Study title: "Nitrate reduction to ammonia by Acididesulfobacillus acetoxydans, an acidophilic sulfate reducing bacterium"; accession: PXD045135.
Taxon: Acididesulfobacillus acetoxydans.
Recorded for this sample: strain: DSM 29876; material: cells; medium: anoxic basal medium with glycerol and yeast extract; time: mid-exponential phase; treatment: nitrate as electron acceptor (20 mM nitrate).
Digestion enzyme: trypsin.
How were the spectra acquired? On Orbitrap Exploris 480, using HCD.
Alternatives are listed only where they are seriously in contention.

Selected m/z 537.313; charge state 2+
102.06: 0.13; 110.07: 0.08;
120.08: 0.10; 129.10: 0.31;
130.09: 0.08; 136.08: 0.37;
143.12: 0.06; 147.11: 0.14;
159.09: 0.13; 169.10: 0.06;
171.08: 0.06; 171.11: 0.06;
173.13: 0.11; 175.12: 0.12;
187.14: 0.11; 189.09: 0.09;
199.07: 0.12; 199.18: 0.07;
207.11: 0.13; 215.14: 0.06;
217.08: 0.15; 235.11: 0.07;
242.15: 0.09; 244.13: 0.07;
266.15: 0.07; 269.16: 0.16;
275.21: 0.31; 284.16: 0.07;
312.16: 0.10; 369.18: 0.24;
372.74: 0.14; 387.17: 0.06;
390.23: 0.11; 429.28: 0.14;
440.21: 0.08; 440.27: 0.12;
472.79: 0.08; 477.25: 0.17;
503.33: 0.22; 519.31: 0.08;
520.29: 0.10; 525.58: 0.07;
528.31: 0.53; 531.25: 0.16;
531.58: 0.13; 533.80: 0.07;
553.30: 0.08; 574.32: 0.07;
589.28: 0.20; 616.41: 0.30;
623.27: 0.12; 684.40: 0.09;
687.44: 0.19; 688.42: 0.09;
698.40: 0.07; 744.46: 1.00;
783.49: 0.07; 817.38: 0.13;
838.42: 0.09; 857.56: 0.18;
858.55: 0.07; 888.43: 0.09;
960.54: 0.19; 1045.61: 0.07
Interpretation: ESIGAILDKK
P(correct): 0.90
Molecular formula: C47H84N12O16 | Theoretical neutral mass: 1072.6128 Da | Explained intensity: 56% | Backbone bonds with an ion: 9 of 9 | Source protein: RsbT co-antagonist protein RsbRD, N-terminal domain (DEACI_0671, A0A8S0WED7) | Taxon: Acididesulfobacillus acetoxydans | Measured neutral mass: 1072.611 Da | Residues the ladder does not order: none
Peak labels:
102.06: 0.13 [a1]; 110.07: 0.08 [n/a];
120.08: 0.10 [n/a]; 129.10: 0.31 [y1-H2O];
130.09: 0.08 [y1-NH3]; 136.08: 0.37 [n/a];
143.12: 0.06 [int. IG-CO]; 147.11: 0.14 [y1];
159.09: 0.13 [n/a]; 169.10: 0.06 [n/a];
171.08: 0.06 [n/a]; 171.11: 0.06 [int. IG];
173.13: 0.11 [n/a]; 175.12: 0.12 [n/a];
187.14: 0.11 [n/a]; 189.09: 0.09 [a2];
199.07: 0.12 [b2-H2O]; 199.18: 0.07 [n/a];
207.11: 0.13 [n/a]; 215.14: 0.06 [n/a];
217.08: 0.15 [b2]; 235.11: 0.07 [n/a];
242.15: 0.09 [int. IGA]; 244.13: 0.07 [int. DK];
266.15: 0.07 [n/a]; 269.16: 0.16 [n/a];
275.21: 0.31 [y2]; 284.16: 0.07 [n/a];
312.16: 0.10 [b3-H2O]; 369.18: 0.24 [b4-H2O];
372.74: 0.14 [y7 2+]; 387.17: 0.06 [n/a];
390.23: 0.11 [y3]; 429.28: 0.14 [y8 2+];
440.21: 0.08 [b5-H2O]; 440.27: 0.12 [n/a];
472.79: 0.08 [y9 2+]; 477.25: 0.17 [n/a];
503.33: 0.22 [y4]; 519.31: 0.08 [n/a];
520.29: 0.10 [n/a]; 525.58: 0.07 [n/a];
528.31: 0.53 [prec-H2O 2+]; 531.25: 0.16 [n/a];
531.58: 0.13 [n/a]; 533.80: 0.07 [n/a];
553.30: 0.08 [b6-H2O]; 574.32: 0.07 [n/a];
589.28: 0.20 [n/a]; 616.41: 0.30 [y5];
623.27: 0.12 [n/a]; 684.40: 0.09 [b7];
687.44: 0.19 [y6]; 688.42: 0.09 [n/a];
698.40: 0.07 [n/a]; 744.46: 1.00 [y7];
783.49: 0.07 [n/a]; 817.38: 0.13 [n/a];
838.42: 0.09 [n/a]; 857.56: 0.18 [y8];
858.55: 0.07 [n/a]; 888.43: 0.09 [n/a];
960.54: 0.19 [n/a]; 1045.61: 0.07 [n/a]